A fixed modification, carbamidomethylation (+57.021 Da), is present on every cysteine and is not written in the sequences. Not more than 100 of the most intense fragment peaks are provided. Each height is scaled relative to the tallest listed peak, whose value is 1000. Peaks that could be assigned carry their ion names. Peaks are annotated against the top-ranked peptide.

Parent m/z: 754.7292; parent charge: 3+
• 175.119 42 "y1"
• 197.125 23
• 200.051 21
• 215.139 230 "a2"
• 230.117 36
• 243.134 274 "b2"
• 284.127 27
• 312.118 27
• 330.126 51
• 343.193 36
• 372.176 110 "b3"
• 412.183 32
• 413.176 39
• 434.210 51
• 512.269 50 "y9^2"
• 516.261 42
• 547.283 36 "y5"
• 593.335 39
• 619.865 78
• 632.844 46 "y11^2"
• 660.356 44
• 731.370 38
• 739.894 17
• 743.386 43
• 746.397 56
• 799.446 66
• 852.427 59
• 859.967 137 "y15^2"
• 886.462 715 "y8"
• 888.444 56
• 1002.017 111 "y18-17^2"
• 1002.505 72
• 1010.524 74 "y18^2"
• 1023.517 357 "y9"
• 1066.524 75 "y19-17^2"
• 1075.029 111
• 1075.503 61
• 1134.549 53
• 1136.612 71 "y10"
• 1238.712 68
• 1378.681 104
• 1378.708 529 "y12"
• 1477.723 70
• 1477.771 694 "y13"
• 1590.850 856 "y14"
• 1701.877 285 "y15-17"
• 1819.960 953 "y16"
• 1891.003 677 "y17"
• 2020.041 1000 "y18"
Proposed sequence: IEEATQLVNQLHPELLGSDR
Reliability: firm, 99%
Modifications: none
Bond coverage: 13 of 19
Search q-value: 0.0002
Protein: Houki (Hou, Q9VWS1)
Location: 79-98
Observed mass: 2261.166 Da
Order not fixed by the main ion series: I1-E2, P13-L15, L16-D19

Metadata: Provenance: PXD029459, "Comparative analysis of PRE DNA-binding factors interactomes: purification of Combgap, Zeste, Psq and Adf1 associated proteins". Source species: Drosophila melanogaster. Recorded for this sample: strain: S2 cells; material: nuclear extract; extract: immunoprecipitation eluate. Protein digestion was performed with trypsin. Instrument: Orbitrap Fusion Lumos.